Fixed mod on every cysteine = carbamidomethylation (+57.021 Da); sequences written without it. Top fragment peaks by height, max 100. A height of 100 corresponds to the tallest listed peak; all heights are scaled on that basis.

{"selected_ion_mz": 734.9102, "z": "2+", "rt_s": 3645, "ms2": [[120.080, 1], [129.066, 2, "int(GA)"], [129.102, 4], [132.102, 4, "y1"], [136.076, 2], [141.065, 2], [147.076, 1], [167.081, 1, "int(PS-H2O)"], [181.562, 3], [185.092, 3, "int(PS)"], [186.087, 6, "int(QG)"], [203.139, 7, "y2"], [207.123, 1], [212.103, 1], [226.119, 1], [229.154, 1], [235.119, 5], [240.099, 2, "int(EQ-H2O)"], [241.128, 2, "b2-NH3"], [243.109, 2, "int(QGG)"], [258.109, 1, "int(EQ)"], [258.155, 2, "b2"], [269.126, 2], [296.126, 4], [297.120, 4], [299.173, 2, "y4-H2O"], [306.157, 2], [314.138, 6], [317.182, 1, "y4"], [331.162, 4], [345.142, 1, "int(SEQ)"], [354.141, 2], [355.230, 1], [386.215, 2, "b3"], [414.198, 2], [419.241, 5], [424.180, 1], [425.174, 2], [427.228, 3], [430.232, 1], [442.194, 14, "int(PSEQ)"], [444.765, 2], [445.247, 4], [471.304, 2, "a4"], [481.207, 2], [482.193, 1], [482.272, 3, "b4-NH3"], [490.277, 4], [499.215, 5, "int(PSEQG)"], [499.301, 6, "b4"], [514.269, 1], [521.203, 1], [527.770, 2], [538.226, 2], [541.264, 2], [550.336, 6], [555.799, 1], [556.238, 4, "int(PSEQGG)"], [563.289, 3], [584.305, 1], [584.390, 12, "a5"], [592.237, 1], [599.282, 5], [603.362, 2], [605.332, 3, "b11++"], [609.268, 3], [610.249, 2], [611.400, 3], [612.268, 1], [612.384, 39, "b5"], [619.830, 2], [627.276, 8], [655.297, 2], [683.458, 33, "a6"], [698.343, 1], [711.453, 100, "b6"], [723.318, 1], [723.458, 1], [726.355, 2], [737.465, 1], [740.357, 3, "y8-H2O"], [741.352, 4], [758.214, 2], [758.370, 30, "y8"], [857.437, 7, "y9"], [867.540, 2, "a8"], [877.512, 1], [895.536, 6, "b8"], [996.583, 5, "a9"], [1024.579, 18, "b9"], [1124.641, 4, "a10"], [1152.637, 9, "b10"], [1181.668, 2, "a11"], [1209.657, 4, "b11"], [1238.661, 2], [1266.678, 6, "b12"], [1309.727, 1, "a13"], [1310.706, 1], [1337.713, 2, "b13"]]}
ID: TRQLIVPSEQGGAL (0.99)
PTMs: none
Formula: C63H109N19O21
Precursor error: +0.9 ppm
Backbone bonds with an ion: 11 of 13
Organism: Homo sapiens
Order not fixed by the main ion series: T1-R2, P7-S8

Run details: The sample material stems from Homo sapiens. The enzyme used for digestion was chymotrypsin. The spectra come from Orbitrap Eclipse, and fragmentation was by HCD.